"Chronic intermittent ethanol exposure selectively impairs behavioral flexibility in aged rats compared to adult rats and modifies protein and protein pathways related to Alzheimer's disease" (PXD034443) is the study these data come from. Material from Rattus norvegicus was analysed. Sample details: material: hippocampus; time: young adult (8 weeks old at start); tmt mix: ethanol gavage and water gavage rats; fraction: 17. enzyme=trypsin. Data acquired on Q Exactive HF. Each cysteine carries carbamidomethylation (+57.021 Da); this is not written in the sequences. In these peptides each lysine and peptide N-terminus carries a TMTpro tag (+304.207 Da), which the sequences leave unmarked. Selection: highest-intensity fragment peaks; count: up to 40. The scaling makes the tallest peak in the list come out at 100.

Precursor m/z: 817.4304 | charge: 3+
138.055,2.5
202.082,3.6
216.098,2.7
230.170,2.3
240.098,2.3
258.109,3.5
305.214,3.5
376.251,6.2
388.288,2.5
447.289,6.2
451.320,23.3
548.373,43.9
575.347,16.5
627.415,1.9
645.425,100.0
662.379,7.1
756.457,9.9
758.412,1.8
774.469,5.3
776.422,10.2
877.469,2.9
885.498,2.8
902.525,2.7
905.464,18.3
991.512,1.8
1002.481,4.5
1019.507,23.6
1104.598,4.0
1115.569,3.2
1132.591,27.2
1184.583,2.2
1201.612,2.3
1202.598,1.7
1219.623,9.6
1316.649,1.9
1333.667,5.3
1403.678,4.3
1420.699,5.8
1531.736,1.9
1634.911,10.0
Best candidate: AAQSNENLSNSQQEPPK
Assignment confidence: firm
Next best: -
Modified residues: only the fixed ones | Chemical formula: C90[13C]14H170N26[15N]4O37 | Precursor mass error: -0.0 ppm | Intensity explained: 94% | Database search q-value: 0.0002 | Taxon: Rattus norvegicus | Neutral mass: 2449.269 Da | Order taken from the database: none
Annotation: y3 645.425; y2 548.373; b8 1132.591; b7 1019.507; y1 451.320; b6 905.464; b3 575.347; b5 776.422; y4-H2O 756.457; b9 1219.623; b4 662.379; b2 447.289; b1 376.251; b11 1420.699; y4 774.469; b10 1333.667; b11-NH3 1403.678; a8 1104.598; internal SN 202.082; tag ion 305.214; internal QE 258.109; b8-NH3 1115.569; a6 877.469; y5-NH3 885.498; internal QS 216.098; y5 902.525; b9-H2O 1201.612; internal QE-H2O 240.098; b10-NH3 1316.649; b12-NH3 1531.736; y3-H2O 627.415; b5-H2O 758.412; a7 991.512; b9-NH3 1202.598